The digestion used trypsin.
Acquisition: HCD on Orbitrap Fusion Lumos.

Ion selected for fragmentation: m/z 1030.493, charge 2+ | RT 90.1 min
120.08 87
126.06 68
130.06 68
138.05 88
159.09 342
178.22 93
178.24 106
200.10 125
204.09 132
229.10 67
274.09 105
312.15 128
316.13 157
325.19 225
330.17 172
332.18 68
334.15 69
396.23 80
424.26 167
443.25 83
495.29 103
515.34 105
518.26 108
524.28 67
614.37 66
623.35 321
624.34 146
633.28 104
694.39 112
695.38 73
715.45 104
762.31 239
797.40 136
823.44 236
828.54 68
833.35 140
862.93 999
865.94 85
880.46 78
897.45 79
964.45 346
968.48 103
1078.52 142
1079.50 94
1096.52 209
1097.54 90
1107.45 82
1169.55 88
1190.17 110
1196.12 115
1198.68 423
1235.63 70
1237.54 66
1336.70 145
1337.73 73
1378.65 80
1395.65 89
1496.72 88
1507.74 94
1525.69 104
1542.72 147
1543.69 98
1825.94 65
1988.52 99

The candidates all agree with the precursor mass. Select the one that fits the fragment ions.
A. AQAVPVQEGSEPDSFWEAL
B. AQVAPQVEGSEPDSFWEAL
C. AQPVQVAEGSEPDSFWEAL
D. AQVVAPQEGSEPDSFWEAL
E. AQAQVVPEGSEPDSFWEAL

The answer is AQPVQVAEGSEPDSFWEAL, option C.

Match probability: 0.90
Peak labels:
mz,ion
332.18,y3
518.26,y4
964.45,y8
1237.54,y11
200.10,b2
396.23,b4
524.28,b5
623.35,b6
694.39,b7
823.44,b8
880.46,b9
1096.52,b11
1395.65,b14
1542.72,b15
1078.52,b11-H2O
1079.50,b11-NH3
1525.69,b15-NH3
325.19,int(QPV)
424.26,int(PVQV)
495.29,int(PVQVA)
624.34,int(PVQVAE)
762.31,int(PDSFWE)
120.08,imm F
159.09,imm W